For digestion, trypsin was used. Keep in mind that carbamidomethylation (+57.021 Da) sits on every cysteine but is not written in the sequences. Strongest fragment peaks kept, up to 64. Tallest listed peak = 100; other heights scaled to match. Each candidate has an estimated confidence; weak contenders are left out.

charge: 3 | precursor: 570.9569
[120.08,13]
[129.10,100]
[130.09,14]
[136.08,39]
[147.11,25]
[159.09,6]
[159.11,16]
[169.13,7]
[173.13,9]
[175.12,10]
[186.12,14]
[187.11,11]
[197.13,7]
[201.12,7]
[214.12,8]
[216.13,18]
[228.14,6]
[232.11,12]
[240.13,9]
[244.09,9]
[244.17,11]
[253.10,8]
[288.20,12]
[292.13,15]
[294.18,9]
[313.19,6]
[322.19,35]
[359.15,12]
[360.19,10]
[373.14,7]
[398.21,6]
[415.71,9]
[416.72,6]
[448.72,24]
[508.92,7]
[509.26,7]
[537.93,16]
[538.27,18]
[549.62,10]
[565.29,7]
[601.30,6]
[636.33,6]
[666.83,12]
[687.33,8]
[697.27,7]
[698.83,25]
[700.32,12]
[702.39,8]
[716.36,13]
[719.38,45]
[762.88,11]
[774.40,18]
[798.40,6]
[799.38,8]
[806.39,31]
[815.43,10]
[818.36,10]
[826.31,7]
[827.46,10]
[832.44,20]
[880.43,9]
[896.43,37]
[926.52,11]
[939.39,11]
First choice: VSKNEEKPVQM[Oxidation]MFK
Probability: 55%
Could also be: VSKNEEKPVQMM[Oxidation]FK (confidence 40%)
Source protein: Serpin B6 (SERPINB6, P35237)
Observed mass: 1709.849 Da
Marked peaks (top candidate): [(147.11, "y(1) +K"), (294.18, "y(2) +F"), (700.32, "y(5) +QM[Oxidation]M"), (799.38, "y(6) +V"), (896.43, "y(7) +P"), (448.72, "y(7)^2"), (698.83, "y(11)^2"), (762.88, "y(12)^2 +K"), (508.92, "y(12)^3"), (806.39, "y(13)^2 +S"), (537.93, "y(13)^3"), (187.11, "b(2) +VS"), (687.33, "b(6)"), (815.43, "b(7) +K"), (129.10, "y(1)-18"), (130.09, "y(1)-17"), (832.44, "y(7)-64"), (416.72, "y(7)-64^2"), (666.83, "y(11)-64^2"), (774.40, "y(13)-64^2"), (798.40, "b(7)-17"), (159.11, "a(2)"), (549.62, "precursor-64^3"), (565.29, "precursor-17^3"), (373.14, "int NEE"), (120.08, "imm. F"), (509.26, "y(12)^3 iso1"), (538.27, "y(13)^3 iso1")]